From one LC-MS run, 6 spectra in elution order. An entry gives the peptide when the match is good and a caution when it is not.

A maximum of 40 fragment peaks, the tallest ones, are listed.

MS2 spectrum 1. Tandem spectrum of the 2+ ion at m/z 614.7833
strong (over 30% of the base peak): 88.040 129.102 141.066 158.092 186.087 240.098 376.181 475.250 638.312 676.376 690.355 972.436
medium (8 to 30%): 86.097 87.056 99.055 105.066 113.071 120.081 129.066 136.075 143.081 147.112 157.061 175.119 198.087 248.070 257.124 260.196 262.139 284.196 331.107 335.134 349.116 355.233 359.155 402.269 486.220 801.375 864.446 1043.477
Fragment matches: 147.11 y1; 262.14 y2; 376.18 y3; 475.25 y4; 638.31 y5; 801.38 y6; 972.44 y8; 1043.48 y9; 186.09 b2; 257.12 b3; 129.10 y1-H2O; 359.16 y3-NH3; 240.10 b3-NH3; 87.06 a1; 158.09 a2; 129.07 internal AG; 143.08 internal AA; 335.13 internal GNY; 88.04 imm. D; 136.08 imm. Y
First choice: NAAGNYYVNDK
Confidence: 0.99
Other possibilities: none in contention
Elemental formula: C53H77N15O19
Monoisotopic mass: 1227.5520 Da
Species: Sparus aurata
Order not shown by the fragments: N1-A2, G4-N5

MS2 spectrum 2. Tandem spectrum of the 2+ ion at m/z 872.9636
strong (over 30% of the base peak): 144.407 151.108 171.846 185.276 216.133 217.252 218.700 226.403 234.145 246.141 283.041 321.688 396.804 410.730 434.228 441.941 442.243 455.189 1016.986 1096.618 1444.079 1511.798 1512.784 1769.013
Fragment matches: 234.15 y2; 434.23 y4; 1096.62 b10; 1511.80 b14; 216.13 y2-H2O
First choice: ILRDALNQATSQAESK
Confidence: 0.60
Other possibilities: none in contention

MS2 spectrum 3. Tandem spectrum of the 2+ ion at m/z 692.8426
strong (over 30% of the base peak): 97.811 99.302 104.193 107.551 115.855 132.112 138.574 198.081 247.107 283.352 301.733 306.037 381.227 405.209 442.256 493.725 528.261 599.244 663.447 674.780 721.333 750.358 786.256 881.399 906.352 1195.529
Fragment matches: 750.36 y8; 881.40 y9; 405.21 b3
First choice: QYLVMGSSGSEVK
Confidence: 0.90
Other possibilities: none in contention
Elemental formula: C59H97N15O21S
Monoisotopic mass: 1383.6704 Da
Species: Sparus aurata
Order not shown by the fragments: Q1-L3, G6-K13

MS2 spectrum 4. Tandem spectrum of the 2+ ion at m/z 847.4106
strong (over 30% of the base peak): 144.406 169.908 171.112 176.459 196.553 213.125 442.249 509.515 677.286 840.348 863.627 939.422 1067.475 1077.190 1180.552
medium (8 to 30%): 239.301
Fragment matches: 677.29 y5; 840.35 y6; 939.42 y7; 1067.48 y8; 1180.55 y9; 171.11 b2
First choice: VAGSAQIQVYNMC[+57.0215]PR
Confidence: 0.90
Other possibilities: none in contention
Elemental formula: C71H116N22O22S2
Monoisotopic mass: 1692.8076 Da
Species: Sparus aurata
Order not shown by the fragments: V1-A2, G3-Q6, N11-R15

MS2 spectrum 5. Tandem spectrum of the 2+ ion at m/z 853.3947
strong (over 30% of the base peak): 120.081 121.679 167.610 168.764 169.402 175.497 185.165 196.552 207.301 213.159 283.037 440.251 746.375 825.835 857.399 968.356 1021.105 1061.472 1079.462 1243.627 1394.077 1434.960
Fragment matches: 746.38 y6; 1061.47 y9; 213.16 b2; 857.40 y7-H2O; 185.17 a2
First choice: IVDTSEGEEPEEMLK
Confidence: 0.60
Other possibilities: none in contention

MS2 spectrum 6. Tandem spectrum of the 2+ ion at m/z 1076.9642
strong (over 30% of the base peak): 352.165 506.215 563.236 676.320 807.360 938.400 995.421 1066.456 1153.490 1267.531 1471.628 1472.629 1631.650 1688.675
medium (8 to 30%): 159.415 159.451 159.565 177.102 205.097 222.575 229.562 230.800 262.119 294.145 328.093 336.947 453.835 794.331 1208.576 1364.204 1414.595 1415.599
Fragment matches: 506.22 y5; 563.24 y6; 676.32 y7; 807.36 y8; 938.40 y9; 995.42 y10; 1066.46 y11; 1153.49 y12; 1267.53 y13; 1414.60 y14; 1471.63 y15; 1631.65 y16; 1688.68 y17; 205.10 b2; 352.17 b3; 177.10 a2; 262.12 internal FN; 1415.60 y14 iso1; 1472.63 y15 iso1
First choice: GFFLGC[+57.0215]GFNSAGMMLGGGC[+57.0215]GR
Confidence: 0.99
Other possibilities: none in contention
Elemental formula: C91H137N27O26S4
Monoisotopic mass: 2151.9111 Da
Species: Sparus aurata
Order not shown by the fragments: G1-F2, G17-R21

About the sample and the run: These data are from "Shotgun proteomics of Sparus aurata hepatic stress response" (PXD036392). The material is from Sparus aurata. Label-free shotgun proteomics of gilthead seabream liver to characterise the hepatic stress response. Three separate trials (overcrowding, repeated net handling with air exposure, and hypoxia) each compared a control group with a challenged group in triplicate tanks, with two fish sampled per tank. Experimental condition: material: liver; trial: net handling; time: 45 days. Enzymatic digestion was performed using trypsin. Measured on Q Exactive.